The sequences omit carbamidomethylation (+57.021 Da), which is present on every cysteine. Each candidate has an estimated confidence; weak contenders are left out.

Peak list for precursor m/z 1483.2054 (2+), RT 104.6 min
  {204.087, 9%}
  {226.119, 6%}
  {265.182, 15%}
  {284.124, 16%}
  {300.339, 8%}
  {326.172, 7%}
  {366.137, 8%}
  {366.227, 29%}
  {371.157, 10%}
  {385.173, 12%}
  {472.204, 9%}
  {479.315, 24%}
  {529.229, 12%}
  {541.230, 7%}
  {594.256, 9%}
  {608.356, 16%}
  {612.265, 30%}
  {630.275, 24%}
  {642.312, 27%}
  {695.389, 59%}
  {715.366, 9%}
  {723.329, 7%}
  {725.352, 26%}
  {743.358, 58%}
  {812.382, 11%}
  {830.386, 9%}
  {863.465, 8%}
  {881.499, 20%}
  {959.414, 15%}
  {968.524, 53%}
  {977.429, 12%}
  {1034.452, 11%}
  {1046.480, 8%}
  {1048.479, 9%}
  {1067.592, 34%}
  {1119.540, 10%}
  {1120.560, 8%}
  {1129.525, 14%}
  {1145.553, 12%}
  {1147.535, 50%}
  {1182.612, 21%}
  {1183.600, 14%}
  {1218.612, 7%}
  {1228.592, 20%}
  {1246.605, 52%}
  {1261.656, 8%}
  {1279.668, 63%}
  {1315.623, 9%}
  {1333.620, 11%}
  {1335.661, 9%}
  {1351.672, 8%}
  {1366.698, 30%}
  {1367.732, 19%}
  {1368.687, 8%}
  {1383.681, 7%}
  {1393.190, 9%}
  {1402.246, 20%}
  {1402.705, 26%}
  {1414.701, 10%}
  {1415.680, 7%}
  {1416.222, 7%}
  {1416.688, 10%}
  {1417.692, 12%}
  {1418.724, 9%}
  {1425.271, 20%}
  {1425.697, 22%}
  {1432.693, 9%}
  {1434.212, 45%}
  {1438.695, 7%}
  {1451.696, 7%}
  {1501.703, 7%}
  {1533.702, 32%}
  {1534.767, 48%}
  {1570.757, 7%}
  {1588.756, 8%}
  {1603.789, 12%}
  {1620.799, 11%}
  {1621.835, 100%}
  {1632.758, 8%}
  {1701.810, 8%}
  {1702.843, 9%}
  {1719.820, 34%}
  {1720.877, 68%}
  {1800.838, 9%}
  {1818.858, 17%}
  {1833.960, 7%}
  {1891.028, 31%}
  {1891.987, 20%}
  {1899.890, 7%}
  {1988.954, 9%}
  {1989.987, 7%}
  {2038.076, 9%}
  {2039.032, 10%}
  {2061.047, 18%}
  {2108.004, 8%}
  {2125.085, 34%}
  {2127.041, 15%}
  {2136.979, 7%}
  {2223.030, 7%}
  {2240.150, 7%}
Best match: TPGESSAISM[Oxidation]GIVSVS[Phospho]SPDVSSVSELTNK[Label:2H(4)]
Probability: 0.75
Other possibilities: TPGESSAISM[Oxidation]GIVSVSS[Phospho]PDVSSVSELTNK[Label:2H(4)] 0.25
These differ only in where the modification sits.
From protein: E3 ubiquitin-protein ligase HECTD1 (HECTD1, Q9ULT8); Precursor neutral mass: 2964.396 Da
Peak labels (top candidate): 265.182 -> y2 | 284.124 -> int. PGE | 366.227 -> y3 | 371.157 -> int. PGES | 385.173 -> b4 | 472.204 -> b5 | 479.315 -> y4 | 529.229 -> int. PGESSA | 541.230 -> b6-H2O | 608.356 -> y5 | 612.265 -> b7-H2O | 630.275 -> b7 | 695.389 -> y6 | 715.366 -> a8 | 725.352 -> b8-H2O | 743.358 -> b8 | 812.382 -> b9-H2O | 830.386 -> b9 | 863.465 -> y8-H2O | 881.499 -> y8 | 959.414 -> b10-H2O | 968.524 -> y9 | 977.429 -> b10 | 1034.452 -> b11 | 1067.592 -> y10 | 1119.540 -> a12 | 1129.525 -> b12-H2O | 1147.535 -> b12 | 1182.612 -> y11 | 1218.612 -> a13 | 1228.592 -> b13-H2O | 1246.605 -> b13 | 1261.656 -> y12-H2O | 1279.668 -> y12 | 1315.623 -> b14-H2O | 1333.620 -> b14 | 1366.698 -> y13 | 1383.681 -> y28-H3PO4 2+ | 1414.701 -> b15-H2O | 1432.693 -> b15 | 1434.212 -> prec-H3PO4 2+ | 1501.703 -> b16-H3PO4 | 1533.702 -> y14 | 1534.767 -> y15-H3PO4 | 1588.756 -> b17-H3PO4 | 1621.835 -> y16-H3PO4 | 1632.758 -> y15 | 1701.810 -> y16-H2O | 1719.820 -> y16 | 1720.877 -> y17-H3PO4 | 1800.838 -> b19-H3PO4 | 1818.858 -> y17 | 1833.960 -> y18-H3PO4 | 1891.028 -> y19-H3PO4 | 1899.890 -> b20-H3PO4 | 1988.954 -> y19 | 2125.085 -> y21-H3PO4 | 2223.030 -> y21

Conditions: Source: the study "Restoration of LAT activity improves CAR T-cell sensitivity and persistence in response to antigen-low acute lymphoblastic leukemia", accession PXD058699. organism=Homo sapiens. Recorded for this sample: strain: Jurkat (CD22BBz CAR clone) co-incubated with NALM6; material: cells; time: 15 min co-incubation; extract: phosphopeptides (TiO2 and Fe-NTA enrichment); fraction: high pH fraction 11. The protease used was trypsin. MS instrument: Q Exactive HF-X | fragmentation: HCD.